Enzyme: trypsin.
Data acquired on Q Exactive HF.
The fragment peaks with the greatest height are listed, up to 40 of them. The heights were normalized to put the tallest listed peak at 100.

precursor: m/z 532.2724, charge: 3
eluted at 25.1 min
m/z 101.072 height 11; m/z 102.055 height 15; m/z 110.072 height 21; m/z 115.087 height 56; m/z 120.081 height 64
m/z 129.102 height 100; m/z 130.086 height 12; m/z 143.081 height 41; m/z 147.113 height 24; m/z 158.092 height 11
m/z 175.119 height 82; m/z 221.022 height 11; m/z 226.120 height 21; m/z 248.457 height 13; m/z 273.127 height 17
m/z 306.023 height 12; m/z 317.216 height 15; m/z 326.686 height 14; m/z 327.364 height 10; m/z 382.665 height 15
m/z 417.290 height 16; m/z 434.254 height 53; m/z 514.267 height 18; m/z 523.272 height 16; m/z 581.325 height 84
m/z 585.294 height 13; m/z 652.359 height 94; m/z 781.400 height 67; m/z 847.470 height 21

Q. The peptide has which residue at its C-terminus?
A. R = arginine.

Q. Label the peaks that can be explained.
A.
175.119 → y1
434.254 → y3
581.325 → y4
652.359 → y5
326.686 → y5^2
781.400 → y6
143.081 → b2
514.267 → b5
585.294 → b6
158.092 → y1-17
115.087 → a2
101.072 → immonium Q
102.055 → immonium E
120.081 → immonium F

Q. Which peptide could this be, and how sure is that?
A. AANKEATQEAFMKR - almost certain

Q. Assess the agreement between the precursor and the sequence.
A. With a calculated m/z of 532.2717, the error comes to +1.3 ppm.

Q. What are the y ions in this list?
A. y1, y3, y4, y5 and y6.

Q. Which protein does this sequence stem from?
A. Fructose-bisphosphate aldolase B (ALDOB, P05062), residues 318 to 331.

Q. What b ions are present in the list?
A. b2, b5 and b6.